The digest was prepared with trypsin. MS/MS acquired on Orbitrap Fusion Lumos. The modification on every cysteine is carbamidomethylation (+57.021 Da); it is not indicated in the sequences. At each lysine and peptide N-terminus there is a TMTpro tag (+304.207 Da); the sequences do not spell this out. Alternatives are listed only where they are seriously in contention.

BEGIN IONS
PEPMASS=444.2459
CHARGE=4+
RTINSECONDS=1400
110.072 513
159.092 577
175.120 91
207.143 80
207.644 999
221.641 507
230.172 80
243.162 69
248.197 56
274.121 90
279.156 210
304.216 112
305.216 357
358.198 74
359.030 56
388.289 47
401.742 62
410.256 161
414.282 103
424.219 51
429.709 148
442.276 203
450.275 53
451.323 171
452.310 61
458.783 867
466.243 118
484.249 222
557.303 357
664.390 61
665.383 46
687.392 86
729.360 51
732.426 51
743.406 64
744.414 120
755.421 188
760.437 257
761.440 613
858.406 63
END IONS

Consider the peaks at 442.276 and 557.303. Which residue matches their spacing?
The interval measures 115.027 and matches aspartate (D), residue mass 115.027.

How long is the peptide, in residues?
9 residues in total.

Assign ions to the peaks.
{"110.072": "imm H", "159.092": "imm W", "221.641": "b1++", "279.156": "b2++", "304.216": "y2++", "305.216": "tag ion", "401.742": "y4-NH3++", "410.256": "y4++", "414.282": "a1", "429.709": "b4++", "442.276": "b1", "451.323": "y1", "458.783": "y5++", "466.243": "int(PPDR)", "557.303": "b2", "858.406": "b4"}

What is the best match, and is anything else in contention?
HDWDPPDRK
Posterior probability: 99%